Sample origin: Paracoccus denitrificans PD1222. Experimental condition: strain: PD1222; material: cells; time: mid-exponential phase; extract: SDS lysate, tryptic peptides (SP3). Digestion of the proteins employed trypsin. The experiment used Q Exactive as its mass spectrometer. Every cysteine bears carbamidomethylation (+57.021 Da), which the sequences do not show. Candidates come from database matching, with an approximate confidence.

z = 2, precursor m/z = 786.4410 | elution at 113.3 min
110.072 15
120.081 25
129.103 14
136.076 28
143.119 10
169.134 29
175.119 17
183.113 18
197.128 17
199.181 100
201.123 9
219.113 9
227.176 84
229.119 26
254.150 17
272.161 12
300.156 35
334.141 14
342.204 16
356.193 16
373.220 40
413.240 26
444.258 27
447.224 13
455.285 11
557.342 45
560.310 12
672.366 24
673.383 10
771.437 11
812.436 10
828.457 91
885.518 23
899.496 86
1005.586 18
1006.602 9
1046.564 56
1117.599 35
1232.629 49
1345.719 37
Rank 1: LLLDAFAGVDLAPTR
Conf.: 0.99
PTMs: none
Error: -2.8 ppm
Intensity explained: 79%
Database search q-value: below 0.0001
Taxon: Paracoccus denitrificans
Stretches of unproven order: P13-T14
Fragment matches:
110.072 15 = ?
120.081 25 = Imm-F
129.103 14 = ?
136.076 28 = ?
143.119 10 = ?
169.134 29 = ?
175.119 17 = y1
183.113 18 = ?
197.128 17 = ?
199.181 100 = a2
201.123 9 = int(LD-CO)
219.113 9 = int(AF)
227.176 84 = b2
229.119 26 = int(LD)
254.150 17 = ?
272.161 12 = ?
300.156 35 = int(LDA)
334.141 14 = int(DAF)
342.204 16 = int(LLD)
356.193 16 = y3-NH3
373.220 40 = y3
413.240 26 = int(LLDA)
444.258 27 = y4
447.224 13 = int(LDAF)
455.285 11 = b4
557.342 45 = y5
560.310 12 = ?
672.366 24 = y6
673.383 10 = ?
771.437 11 = y7
812.436 10 = ?
828.457 91 = y8
885.518 23 = ?
899.496 86 = y9
1005.586 18 = ?
1006.602 9 = ?
1046.564 56 = y10
1117.599 35 = y11
1232.629 49 = y12
1345.719 37 = y13